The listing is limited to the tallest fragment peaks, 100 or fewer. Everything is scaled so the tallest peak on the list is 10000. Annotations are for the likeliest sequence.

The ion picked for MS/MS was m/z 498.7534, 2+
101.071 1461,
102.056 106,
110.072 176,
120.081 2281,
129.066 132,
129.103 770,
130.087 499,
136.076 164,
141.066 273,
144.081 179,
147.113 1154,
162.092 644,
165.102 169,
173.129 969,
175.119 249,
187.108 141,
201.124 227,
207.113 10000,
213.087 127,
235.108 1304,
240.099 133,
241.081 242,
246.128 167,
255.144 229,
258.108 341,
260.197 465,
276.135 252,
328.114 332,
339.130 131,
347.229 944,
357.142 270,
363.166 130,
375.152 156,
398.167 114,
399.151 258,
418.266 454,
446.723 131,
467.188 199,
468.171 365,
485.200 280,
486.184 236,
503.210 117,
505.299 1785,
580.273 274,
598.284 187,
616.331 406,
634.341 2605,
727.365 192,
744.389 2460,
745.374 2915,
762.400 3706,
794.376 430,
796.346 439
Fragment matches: y1 at 147.113, y2 at 260.197, y3 at 347.229, y4 at 418.266, y5 at 505.299, y6 at 634.341, y7 at 762.400, b2 at 235.108, b3 at 363.166, y1-H2O at 129.103, y1-NH3 at 130.087, y4-NH3^2 at 201.124, y6-H2O at 616.331, y7-H2O at 744.389, y7-NH3 at 745.374, y8-NH3^2 at 446.723, a2 at 207.113, QE-H2O internal at 240.099, QE internal at 258.108, FQ internal at 276.135, ESAS internal at 375.152, imm Q at 101.071, imm E at 102.056, imm F at 120.081
First choice: SFQESASIK, 99%
Modified residues: none | Theoretical neutral mass: 995.4924 Da | Precursor error: -0.1 ppm | Backbone bonds with an ion: 7 of 8 | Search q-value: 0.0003 | Measured neutral mass: 995.492 Da | Order not fixed by the main ion series: S1-F2

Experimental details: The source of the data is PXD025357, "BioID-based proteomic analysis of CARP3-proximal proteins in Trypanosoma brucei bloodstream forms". Source species: Trypanosoma brucei. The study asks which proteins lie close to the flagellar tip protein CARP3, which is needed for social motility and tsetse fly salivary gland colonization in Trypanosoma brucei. Enzyme: trypsin. Spectra from Q Exactive. The peak lists were processed by MaxQuant, which moves fragments of known charge to their 1+ m/z.